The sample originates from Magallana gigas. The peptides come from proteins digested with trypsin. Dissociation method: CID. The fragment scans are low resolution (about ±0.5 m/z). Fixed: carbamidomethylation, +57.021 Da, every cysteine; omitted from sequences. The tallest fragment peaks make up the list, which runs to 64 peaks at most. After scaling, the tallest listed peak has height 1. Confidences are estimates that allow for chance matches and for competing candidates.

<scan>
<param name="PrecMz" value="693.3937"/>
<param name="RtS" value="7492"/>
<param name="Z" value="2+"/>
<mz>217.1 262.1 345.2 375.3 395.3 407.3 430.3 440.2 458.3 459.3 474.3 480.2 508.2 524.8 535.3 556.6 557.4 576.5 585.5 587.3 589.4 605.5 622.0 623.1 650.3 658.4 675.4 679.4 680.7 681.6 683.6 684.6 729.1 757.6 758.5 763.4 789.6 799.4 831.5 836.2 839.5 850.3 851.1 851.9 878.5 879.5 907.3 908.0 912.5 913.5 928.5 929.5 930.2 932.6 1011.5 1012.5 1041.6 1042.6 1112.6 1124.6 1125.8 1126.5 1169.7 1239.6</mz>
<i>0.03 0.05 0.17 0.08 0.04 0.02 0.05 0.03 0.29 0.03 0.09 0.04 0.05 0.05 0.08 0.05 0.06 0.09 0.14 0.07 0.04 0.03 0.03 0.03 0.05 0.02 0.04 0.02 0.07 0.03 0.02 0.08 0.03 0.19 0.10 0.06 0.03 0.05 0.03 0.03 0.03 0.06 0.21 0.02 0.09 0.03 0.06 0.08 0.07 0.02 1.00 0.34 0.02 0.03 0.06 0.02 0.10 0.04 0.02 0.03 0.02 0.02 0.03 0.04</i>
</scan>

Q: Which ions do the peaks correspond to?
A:
217.1  b2
262.1  y2
345.2  b3
375.3  y3
430.3  a4
440.2  b4-H2O
458.3  b4
459.3  b4 isotope
474.3  y4
576.5  y10-H2O(2+)
585.5  y10(2+)
587.3  y5
684.6  precursor-H2O(2+)
799.4  b7
831.5  y7
912.5  b8
913.5  b8 isotope
928.5  y8
929.5  y8 isotope
1011.5  b9
1012.5  b9 isotope
1041.6  y9
1042.6  y9 isotope
1124.6  b10
1125.8  b10 isotope
1169.7  y10

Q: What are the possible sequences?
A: SEQLPMLLVISR (prob. 0.99)

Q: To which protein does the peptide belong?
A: FAS-associated factor 1 (A0A8W8LCC6), residues 473 to 484; the same sequence is also encoded elsewhere (other genes: 4).

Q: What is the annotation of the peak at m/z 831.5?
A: The ion at m/z 831.5 is y7, corresponding to the last 7 residues (MLLVISR), charge 1+.

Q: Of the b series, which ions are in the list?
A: b2, b3, b4, b7, b8, b9 and b10.

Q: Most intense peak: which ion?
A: That peak, m/z 928.5, is y8: the last 8 residues (PMLLVISR), charge 1+.